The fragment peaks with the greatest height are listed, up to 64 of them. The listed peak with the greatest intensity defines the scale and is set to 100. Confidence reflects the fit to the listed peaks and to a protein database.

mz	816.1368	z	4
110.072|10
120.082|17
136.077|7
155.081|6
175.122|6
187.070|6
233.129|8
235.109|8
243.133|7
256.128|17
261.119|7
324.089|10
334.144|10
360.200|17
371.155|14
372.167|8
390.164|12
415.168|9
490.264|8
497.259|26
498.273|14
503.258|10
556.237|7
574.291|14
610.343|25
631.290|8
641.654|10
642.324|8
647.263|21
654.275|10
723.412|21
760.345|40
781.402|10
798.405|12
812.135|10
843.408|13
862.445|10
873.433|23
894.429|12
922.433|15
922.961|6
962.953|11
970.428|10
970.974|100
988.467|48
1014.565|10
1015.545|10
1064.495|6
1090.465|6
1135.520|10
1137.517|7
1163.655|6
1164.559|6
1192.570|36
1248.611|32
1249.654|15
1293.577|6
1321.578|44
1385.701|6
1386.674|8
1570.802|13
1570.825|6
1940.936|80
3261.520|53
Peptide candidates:
  LPYEAGEIDFGEPGTN(+0.98)GQHSFYQLIHQGR (0.85)
  LPYEAGEIDFGEPGTNGQHSFYQ(+0.98)LIHQGR (0.10)
Positional isomers that this scan does not fully resolve.
Elemental formula: C146H209N39O47; Calculated monoisotopic mass: 3260.5163 Da; Error: +0.5 ppm
Ions assigned under the best match:
110.072	immonium H
120.082	immonium F
136.077	immonium Y
155.081	internal-PG
175.122	y1
187.070	internal-GE
235.109	internal-SF
243.133	internal-EI
256.128	internal-PGT
360.200	y3
371.155	internal-PGTN(+0.98)
372.167	internal-HSF
390.164	internal-PYE
497.259	y4
503.258	b4
556.237	internal-PGTN(+0.98)GQ
574.291	b5
610.343	y5
723.412	y6
760.345	b7
843.408	y14²⁺
873.433	b8
922.433	y16²⁺
970.974	y17²⁺
988.467	b9
1014.565	y8
1135.520	b10
1137.517	y20²⁺
1164.559	a11
1192.570	b11
1321.578	b12
1385.701	y11
1570.802	y13
1940.936	y17
3261.520	p

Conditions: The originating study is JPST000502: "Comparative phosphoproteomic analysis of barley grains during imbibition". Sample details: organism: Hordeum vulgare; strain: Golden Promise; material: embryo; extract: phosphopeptide enrichment (HAMMOC, titania). Protease used: trypsin. Note that the instrument was TripleTOF 5600.